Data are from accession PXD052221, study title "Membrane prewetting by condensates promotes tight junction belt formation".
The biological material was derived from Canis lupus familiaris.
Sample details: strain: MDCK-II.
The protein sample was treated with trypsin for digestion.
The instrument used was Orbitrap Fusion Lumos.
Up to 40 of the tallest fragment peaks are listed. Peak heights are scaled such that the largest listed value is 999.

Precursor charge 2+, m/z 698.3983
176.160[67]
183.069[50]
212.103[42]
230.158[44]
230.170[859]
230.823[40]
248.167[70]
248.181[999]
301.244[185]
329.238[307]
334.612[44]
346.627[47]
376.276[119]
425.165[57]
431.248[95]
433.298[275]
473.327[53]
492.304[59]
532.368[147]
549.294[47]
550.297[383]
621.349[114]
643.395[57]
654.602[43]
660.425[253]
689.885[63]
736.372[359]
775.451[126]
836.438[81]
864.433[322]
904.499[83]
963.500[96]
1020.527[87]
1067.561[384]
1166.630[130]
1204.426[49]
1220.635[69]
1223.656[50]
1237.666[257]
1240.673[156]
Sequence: [TMT6plex]-VYEDQVGK[TMT6plex]
Posterior probability: 99%
Mods: a TMT 6/10/11-plex tag on the N-terminus and a TMT 6/10/11-plex tag on K8; Precursor error: +0.7 ppm; Matched intensity: 59%; Bonds covered: 7 of 7; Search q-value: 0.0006; Termini: one end was not made by the enzyme
Explained peaks: cleaved tag at 230.17, y7 at 1067.56, b4 at 736.37, b5 at 864.43, b1 at 329.24, y2 at 433.30, y4 at 660.43, a1 at 301.24, y3 at 532.37, y5 at 775.45, y1 at 376.28, b3 at 621.35, b6 at 963.50, b7 at 1020.53, y6 at 904.50, a5 at 836.44, p-NH3++ at 689.89, b2 at 492.30, y4-NH3 at 643.40